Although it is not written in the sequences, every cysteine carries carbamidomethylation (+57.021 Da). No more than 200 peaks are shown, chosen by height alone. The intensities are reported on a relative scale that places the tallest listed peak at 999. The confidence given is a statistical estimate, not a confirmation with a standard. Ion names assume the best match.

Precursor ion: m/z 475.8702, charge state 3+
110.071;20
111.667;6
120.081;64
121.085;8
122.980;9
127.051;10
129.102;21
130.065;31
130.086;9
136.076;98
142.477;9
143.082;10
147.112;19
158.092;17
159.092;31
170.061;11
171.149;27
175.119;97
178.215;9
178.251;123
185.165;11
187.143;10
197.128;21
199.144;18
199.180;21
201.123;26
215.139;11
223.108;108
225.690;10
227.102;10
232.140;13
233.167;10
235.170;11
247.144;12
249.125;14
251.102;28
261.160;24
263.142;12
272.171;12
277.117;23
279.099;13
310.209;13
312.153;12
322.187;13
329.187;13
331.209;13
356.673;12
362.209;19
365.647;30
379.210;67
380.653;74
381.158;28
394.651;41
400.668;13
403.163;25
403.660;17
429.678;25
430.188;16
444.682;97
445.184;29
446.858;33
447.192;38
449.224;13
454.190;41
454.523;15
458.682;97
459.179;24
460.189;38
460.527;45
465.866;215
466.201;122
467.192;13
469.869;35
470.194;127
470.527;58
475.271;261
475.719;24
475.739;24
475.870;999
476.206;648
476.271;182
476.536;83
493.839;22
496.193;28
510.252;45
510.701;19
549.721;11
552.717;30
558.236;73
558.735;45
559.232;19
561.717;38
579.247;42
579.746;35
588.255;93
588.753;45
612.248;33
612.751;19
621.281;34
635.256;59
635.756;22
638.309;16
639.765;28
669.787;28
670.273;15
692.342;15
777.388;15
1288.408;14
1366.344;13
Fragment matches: 175.12 is y1; 322.19 is y2; 379.21 is y3; 510.25 is y4; 638.31 is y5; 496.19 is y7++; 588.26 is y9++; 669.79 is y10++; 446.86 is y10+++; 251.10 is b2; 158.09 is y1-NH3; 621.28 is y5-NH3; 579.25 is y9-H2O++; 223.11 is a2; 469.87 is p-H2O+++; 470.19 is p-NH3+++; 475.87 is p+++; 120.08 is imm F; 136.08 is imm Y; 159.09 is imm W; 121.09 is imm F M+1; 447.19 is y10+++ M+1; 470.53 is p-NH3+++ M+1; 476.21 is p+++ M+1; 476.54 is p+++ M+2; 579.75 is y9-H2O++ M+1; 588.75 is y9++ M+1
Suggested sequence: SYALWEQMGFR + a calcium ion in place of two protons (+37.947 Da) (site open)
Posterior probability: 0.90
Other candidates: none found
Protein: Uncharacterized protein (Moth_2244, Q2RGA8)
Neutral mass: 1424.589 Da

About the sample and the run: The biological source of the sample is Moorella thermoacetica ATCC 39073. The sample: strain: ATCC 39073. Proteolysis was carried out with trypsin. Spectra were acquired by HCD fragmentation; the instrument was Orbitrap Fusion Lumos.